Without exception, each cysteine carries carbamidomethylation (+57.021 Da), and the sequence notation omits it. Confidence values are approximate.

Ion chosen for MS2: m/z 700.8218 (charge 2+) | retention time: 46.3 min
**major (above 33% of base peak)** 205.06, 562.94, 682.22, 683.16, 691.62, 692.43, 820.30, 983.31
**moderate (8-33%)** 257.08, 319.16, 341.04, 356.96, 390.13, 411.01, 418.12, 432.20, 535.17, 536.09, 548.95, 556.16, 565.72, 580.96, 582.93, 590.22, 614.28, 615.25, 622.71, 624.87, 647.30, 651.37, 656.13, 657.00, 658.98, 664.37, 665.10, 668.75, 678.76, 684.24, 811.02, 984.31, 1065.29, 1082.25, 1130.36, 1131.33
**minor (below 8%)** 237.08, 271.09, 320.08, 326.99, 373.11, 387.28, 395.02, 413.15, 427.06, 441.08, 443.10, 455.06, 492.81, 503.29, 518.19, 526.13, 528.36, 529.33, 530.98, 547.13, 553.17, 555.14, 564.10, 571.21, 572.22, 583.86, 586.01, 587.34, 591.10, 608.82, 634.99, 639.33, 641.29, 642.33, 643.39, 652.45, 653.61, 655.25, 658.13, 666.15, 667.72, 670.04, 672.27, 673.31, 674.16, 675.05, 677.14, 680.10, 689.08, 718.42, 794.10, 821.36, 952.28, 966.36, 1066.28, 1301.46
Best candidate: VGNFM[Dioxidation]DDSAITAK
Confidence in the match: 0.90
Modifications: dioxidation on M5
Formula: C58H93N15O23S
Precursor mass error: +0.1 ppm
Share of listed intensity explained: 33%
Backbone bonds with an ion: 9 of 12
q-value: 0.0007
Precursor neutral mass: 1399.629 Da
Order not shown by the fragments: T11-K13
Peak labels: y3 at 319.16, y4 at 432.20, y5 at 503.29, y6 at 590.22, y8 at 820.30, y9 at 983.31, y10 at 1130.36, y10++ at 565.72, y11++ at 622.71, y12 at 1301.46, y12++ at 651.37, b3 at 271.09, b4 at 418.12, b10 at 1082.25, y6-H2O at 572.22, y9-NH3 at 966.36, b7-NH3 at 794.10, b9-NH3 at 952.28, b10-NH3 at 1065.29, a4 at 390.13, a5 at 553.17, p-H2O++ at 691.62, y6 isotope at 591.10, y8 isotope at 821.36, y9 isotope at 984.31, b10-NH3 isotope at 1066.28, y10 isotope at 1131.33

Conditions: The sample derives from Escherichia coli. The study asks how formylation or acetylation of initiator methionines affects their oxidation and their enzymatic reduction by methionine sulfoxide reductases. These two runs appear to be in vitro assays of a formylated MobB N-terminal substrate reduced by MsrA or by MsrB. Conditions of this sample: method: C18 nanoLC, Orbitrap Fusion Lumos, positive mode, DDA CID. Digest: trypsin. Method used for fragmentation: CID. Fragment masses are of low resolution, good to about 0.5 m/z.